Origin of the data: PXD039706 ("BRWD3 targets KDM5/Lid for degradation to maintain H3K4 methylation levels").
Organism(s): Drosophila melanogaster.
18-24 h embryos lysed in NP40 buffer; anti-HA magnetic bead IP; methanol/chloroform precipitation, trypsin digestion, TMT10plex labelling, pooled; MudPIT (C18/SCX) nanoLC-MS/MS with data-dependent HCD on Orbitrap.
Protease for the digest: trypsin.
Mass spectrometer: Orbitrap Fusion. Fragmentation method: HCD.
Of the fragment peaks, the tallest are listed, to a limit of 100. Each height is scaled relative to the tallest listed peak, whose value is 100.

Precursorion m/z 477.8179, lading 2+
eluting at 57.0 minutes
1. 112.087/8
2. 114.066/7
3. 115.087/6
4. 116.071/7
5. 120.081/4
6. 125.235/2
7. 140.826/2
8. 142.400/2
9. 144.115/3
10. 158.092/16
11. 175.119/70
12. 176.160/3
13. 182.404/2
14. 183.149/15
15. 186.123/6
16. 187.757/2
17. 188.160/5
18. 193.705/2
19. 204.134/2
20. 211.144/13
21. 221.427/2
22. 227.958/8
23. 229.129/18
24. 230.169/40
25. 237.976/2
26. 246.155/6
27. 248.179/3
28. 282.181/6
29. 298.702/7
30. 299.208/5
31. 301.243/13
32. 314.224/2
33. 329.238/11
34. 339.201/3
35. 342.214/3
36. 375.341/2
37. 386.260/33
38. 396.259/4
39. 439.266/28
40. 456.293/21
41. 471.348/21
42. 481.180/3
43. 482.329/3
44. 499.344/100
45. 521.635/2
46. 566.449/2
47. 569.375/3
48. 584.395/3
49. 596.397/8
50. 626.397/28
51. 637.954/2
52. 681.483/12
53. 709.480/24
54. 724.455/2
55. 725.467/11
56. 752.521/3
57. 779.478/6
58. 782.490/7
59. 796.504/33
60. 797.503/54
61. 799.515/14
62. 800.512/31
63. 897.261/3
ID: (+229.16)-VGLPLAR
Match confidence: 0.99
Elemental formula: C41[13C]4H80N11[15N]O10
Error: -1.3 ppm
Bond coverage: 6 of 6
Observed mass: 953.621 Da
Order taken from the database: none
Explained peaks:
mz,ion
112.09,Imm-R-NH3
158.09,y1-NH3
175.12,y1
183.15,internal LP-CO
211.14,internal LP
229.13,y2-NH3
230.17,whole tag
246.16,y2
282.18,internal PLA
301.24,a1
329.24,b1
342.21,y3-NH3
386.26,b2
439.27,y4-NH3
456.29,y4
471.35,a3
499.34,b3
569.38,y5
596.40,b4
626.40,y6
681.48,a5
709.48,b5